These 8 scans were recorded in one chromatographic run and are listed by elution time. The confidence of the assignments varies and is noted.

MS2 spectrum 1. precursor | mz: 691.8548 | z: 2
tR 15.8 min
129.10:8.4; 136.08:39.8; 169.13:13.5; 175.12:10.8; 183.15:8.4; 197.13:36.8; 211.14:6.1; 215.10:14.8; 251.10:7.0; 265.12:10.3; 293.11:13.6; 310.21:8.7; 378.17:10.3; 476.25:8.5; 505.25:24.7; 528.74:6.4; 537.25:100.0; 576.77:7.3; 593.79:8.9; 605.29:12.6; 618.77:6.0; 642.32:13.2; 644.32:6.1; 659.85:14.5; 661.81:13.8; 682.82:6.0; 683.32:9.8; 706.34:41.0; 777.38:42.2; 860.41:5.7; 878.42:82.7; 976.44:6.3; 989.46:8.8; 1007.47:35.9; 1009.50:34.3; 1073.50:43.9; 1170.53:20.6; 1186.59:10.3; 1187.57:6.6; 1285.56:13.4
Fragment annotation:
175.12,y1 +R
976.44,y8
1073.50,y9 +P
537.25,y9(2+)
1186.59,y10 +L
593.79,y10(2+)
642.32,y11(2+) +P
197.13,b2 +VP
310.21,b3 +L
1009.50,y9-64
505.25,y9-64(2+)
528.74,y9-17(2+)
169.13,a2
659.85,precursor-64(2+)
Peptide matches:
1) VPLPGQM[Oxidation]GFHQR (prob. 95%)
Share of listed intensity explained: 43%
Bonds covered: 5 of 11
Residues whose order the peaks leave open: G5-Q11

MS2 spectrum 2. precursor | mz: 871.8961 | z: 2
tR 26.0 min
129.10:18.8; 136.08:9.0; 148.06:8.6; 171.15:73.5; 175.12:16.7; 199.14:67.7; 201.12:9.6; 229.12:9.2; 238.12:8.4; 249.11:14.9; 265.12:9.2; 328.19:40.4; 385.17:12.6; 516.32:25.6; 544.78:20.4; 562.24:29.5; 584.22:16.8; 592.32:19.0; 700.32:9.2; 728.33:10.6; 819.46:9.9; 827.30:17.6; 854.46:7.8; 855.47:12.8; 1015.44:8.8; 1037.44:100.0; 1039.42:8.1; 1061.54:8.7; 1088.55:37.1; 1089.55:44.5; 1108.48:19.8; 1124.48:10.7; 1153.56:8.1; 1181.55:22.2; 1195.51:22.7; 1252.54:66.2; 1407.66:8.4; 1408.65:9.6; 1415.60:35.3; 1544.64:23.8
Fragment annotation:
148.06,y1 +E
249.11,y2 +T
562.24,y5 +PES
827.30,y8 +GGE[Cation:Na]
1037.44,y10 +PL
1108.48,y11 +A
1195.51,y12 +S
1252.54,y13 +G
1415.60,y14 +Y
1544.64,y15 +E
199.14,b2 +VV
328.19,b3 +E
1181.55,b12
1407.66,b14 +PE
171.15,a2
1153.56,a12
201.12,internal VE-28
229.12,internal VE
136.08,imm(Y)
1408.65,b14 13C
Peptide matches:
1) VVEYGSAPLGGEPESTE with a sodium ion in place of a proton (+21.982 Da) (unlocalised) (prob. 90%)

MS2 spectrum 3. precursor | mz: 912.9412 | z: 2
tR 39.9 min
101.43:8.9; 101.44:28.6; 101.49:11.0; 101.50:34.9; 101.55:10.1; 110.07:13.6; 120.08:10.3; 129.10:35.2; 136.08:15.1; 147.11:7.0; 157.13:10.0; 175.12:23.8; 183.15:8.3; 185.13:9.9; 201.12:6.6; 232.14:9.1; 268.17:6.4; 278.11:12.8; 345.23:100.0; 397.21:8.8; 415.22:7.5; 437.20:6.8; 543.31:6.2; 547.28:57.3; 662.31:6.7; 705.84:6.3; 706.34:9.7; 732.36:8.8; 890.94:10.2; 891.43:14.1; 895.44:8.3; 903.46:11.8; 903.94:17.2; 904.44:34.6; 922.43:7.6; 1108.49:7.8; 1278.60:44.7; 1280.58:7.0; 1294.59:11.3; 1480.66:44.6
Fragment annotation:
175.12,y1 +R
232.14,y2 +G
345.23,y3 +L
547.28,y5 +SD
662.31,y6 +D
903.46,y8 +QL
705.84,y12(2+)
185.13,b2 +AL
415.22,b4 +TE
922.43,b8
1278.60,b11 +QLD
1480.66,b13 +SD
1108.49,y10-17
268.17,b3-18
397.21,b4-18
157.13,a2
903.94,precursor-18(2+)
706.34,y12(2+) 13C
904.44,precursor-18(2+) 13C
Peptide matches:
1) ALTEVWAEQLDSDLGR with a sodium ion in place of a proton (+21.982 Da) (unlocalised) (prob. 90%)

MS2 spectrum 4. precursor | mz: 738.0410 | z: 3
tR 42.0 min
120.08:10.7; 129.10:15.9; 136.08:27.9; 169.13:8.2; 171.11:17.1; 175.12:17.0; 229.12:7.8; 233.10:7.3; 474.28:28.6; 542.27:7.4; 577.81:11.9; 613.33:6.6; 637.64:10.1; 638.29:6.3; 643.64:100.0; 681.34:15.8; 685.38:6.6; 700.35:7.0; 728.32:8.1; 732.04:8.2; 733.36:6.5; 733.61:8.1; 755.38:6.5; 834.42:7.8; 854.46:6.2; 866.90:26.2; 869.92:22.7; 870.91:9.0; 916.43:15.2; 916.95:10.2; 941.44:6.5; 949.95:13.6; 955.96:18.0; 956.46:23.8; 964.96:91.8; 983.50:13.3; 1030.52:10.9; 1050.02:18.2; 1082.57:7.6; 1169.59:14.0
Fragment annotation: nothing assigned
Peptide matches: unknown

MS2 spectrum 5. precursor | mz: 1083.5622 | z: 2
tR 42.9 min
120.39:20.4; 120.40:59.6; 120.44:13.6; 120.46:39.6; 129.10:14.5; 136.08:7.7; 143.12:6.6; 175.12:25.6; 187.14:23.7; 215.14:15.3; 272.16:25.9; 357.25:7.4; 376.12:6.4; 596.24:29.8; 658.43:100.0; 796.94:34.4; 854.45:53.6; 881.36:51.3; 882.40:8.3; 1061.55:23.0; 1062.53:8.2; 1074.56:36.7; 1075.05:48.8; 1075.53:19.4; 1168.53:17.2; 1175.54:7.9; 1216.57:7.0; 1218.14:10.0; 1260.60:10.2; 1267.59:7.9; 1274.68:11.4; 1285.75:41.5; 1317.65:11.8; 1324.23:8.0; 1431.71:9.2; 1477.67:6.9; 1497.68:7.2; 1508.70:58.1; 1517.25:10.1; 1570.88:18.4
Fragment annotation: nothing assigned
Peptide matches: none found

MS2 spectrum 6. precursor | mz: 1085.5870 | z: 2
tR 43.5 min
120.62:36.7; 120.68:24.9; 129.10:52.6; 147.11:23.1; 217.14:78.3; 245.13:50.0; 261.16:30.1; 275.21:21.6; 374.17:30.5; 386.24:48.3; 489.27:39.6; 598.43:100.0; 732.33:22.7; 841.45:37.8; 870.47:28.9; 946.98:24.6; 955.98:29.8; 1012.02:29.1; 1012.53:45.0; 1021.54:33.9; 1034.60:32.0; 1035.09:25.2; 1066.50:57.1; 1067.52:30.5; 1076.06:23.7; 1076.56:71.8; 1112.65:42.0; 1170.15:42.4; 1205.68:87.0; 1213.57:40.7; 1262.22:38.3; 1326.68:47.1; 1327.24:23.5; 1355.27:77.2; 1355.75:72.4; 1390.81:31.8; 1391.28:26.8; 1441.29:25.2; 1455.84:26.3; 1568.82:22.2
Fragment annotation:
147.11,y1 +K
1066.50,y9
1213.57,y10 +F
1326.68,y11 +L
1568.82,y13 +NK
841.45,y14(2+) +I
1012.02,y17(2+) +LID
261.16,b2 +FL
489.27,b4 +ID
955.98,b16(2+)
1012.53,b17(2+) +L
129.10,y1-18
946.98,b16-18(2+)
1076.56,precursor-18(2+)
Peptide matches:
1) FLIDINKLFPEEQAETLK and a sodium ion in place of a proton (+21.982 Da), position not fixed by the fragments (prob. 45%)
2) FLIDINKLFPEEQAETIK + a sodium ion in place of a proton (+21.982 Da) (site open) (prob. 45%)

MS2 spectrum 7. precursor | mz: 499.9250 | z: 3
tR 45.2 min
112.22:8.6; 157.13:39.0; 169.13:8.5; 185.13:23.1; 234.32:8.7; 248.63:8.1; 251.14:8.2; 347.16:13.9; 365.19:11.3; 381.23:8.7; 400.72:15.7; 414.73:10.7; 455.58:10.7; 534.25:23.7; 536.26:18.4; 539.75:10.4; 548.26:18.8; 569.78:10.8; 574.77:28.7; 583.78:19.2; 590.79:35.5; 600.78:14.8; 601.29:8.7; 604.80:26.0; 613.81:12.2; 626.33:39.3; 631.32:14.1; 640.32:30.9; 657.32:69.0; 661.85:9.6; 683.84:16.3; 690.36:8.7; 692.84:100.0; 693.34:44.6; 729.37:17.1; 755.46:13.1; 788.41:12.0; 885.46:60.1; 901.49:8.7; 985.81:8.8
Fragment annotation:
536.26,y9(2+)
600.78,y10(2+) +E
657.32,y11(2+) +L
692.84,y12(2+) +A
185.13,b2 +LA
590.79,b10(2+)
640.32,b11(2+) +V
788.41,y7-17
683.84,y12-18(2+)
631.32,b11-18(2+)
157.13,a2
Peptide matches:
1) LALELDMIDKVIS and a calcium ion in place of two protons (+37.947 Da), position not fixed by the fragments (prob. 90%)

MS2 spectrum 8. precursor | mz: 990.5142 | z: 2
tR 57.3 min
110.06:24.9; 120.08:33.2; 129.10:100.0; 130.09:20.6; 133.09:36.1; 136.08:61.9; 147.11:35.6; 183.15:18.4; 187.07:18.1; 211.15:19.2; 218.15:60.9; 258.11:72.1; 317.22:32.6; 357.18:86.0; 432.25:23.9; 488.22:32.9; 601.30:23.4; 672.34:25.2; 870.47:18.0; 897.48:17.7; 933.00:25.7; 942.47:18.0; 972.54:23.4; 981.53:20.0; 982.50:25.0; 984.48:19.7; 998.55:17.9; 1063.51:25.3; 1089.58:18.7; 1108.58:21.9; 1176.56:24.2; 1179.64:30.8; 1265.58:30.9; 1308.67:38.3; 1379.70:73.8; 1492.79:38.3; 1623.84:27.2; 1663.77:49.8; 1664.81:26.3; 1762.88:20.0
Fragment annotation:
147.11,y1 +K
218.15,y2 +A
317.22,y3 +V
432.25,y4 +D
1108.58,y10
1179.64,y11 +A
1308.67,y12 +E
1379.70,y13 +A
1492.79,y14 +L
1623.84,y15 +M
897.48,y17(2+) +AV
933.00,y18(2+) +A
187.07,b2 +DA
258.11,b3 +A
357.18,b4 +V
488.22,b5 +M
601.30,b6 +L
672.34,b7 +A
1265.58,b12
1663.77,b16
1762.88,b17 +V
129.10,y1-18
130.09,y1-17
Peptide matches:
1) DAAVMLAEALEEIAVDVAK + a sodium ion in place of a proton (+21.982 Da) (site open) (prob. 90%)

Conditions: The study covers Nitratidesulfovibrio vulgaris str. Hildenborough and Methanococcus maripaludis S2. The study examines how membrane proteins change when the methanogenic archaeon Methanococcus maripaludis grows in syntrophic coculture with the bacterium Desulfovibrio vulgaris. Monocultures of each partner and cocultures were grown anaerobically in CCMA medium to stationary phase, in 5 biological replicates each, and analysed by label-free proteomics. The sample: treatment: monoculture; material: whole cells; medium: CCMA medium, anaerobic, 37 °C; time: stationary phase. The peptides result from digestion with trypsin. For these measurements the instrument was Orbitrap Exploris 480 and fragmentation was done by HCD.